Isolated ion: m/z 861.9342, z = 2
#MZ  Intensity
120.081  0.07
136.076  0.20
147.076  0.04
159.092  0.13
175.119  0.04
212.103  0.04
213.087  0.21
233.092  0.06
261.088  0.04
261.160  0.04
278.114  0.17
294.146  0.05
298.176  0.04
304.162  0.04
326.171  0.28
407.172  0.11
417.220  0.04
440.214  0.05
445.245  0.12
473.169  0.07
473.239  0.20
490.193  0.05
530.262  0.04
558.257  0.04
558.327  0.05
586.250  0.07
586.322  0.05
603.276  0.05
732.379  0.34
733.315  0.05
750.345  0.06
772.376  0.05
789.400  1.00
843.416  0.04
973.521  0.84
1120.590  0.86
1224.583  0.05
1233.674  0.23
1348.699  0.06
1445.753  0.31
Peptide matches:
  YNPDLFIAGPAFNAGR | 99%
Chemical formula: C80H115N21O22; Theoretical neutral mass: 1721.8526 Da; Error: +0.7 ppm; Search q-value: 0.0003; Observed mass: 1721.854 Da; Residues the ladder does not order: Y1-N2, I7-A8, P10-F12, N13-G15
Ion assignments: imm. F at 120.081; imm. Y at 136.076; y1 at 175.119; int NP at 212.103; int PD at 213.087; b2-NH3 at 261.088; int LF at 261.160; b2 at 278.114; int PDL at 326.171; y4 at 417.220; int NPDL at 440.214; b4-NH3 at 473.169; int PDLF at 473.239; b4 at 490.193; b5-NH3 at 586.250; int PDLFI at 586.322; b5 at 603.276; y7 at 732.379; b6-NH3 at 733.315; b6 at 750.345; y8-NH3 at 772.376; y8 at 789.400; y9-NH3 at 843.416; y10 at 973.521; y11 at 1120.590; y12 at 1233.674; y13 at 1348.699; y14 at 1445.753

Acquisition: Protein cleavage by trypsin. Spectra from Orbitrap Exploris 480.